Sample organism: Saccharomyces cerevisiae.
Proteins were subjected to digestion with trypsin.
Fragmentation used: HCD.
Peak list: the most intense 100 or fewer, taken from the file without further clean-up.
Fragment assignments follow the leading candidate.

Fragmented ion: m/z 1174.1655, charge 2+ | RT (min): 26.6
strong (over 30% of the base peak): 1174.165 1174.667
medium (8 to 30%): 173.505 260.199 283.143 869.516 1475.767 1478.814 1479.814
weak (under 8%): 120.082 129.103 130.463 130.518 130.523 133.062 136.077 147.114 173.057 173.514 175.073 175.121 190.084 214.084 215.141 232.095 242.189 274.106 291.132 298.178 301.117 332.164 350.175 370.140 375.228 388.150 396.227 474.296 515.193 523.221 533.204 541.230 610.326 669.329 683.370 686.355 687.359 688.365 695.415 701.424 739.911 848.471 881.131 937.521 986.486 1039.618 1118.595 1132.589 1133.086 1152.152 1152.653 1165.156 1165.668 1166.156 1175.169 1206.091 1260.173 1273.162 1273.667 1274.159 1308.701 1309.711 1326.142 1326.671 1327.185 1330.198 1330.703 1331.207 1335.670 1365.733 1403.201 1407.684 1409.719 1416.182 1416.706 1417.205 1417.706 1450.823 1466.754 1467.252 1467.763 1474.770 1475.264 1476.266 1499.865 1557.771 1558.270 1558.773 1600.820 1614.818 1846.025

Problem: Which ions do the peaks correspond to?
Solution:
  147.114 y1 +K
  260.199 y2 +L
  375.228 y3 +D
  474.296 y4 +V
  701.424 y6 +NL
  869.516 y8 +PA
  1039.618 y10 +GL
  1499.865 y14
  350.175 b3 +TTF
  848.471 b7
  1308.701 b11
  1365.733 b12 +G
  683.370 b12++
  1478.814 b13 +L
  739.911 b13++
  937.521 b17++
  129.103 y1-H2O
  242.189 y2-H2O
  332.164 b3-H2O
  1450.823 a13
  1165.156 precursor-H2O++
  1174.165 precursor++
  283.143 int PAN
  396.227 int LPAN
  610.326 int PANLVD
  120.082 imm. F
  136.077 imm. Y
  1165.668 precursor-H2O++ M+1
  1174.667 precursor++ M+1
  1175.169 precursor++ M+2
  1309.711 b11 M+1
  1479.814 b13 M+1

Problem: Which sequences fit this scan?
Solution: TTFITQRPSYLGLPANLVDLK
Chance of being right: 99%

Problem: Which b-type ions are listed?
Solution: b3, b7, b11, b12, b13 and b17.

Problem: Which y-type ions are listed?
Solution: y1, y2, y3, y4, y6, y8, y10 and y14.

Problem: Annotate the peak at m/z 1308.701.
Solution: m/z 1308.701 is assigned as b11, that is, the first 11 residues (TTFITQRPSYL), charge 1+.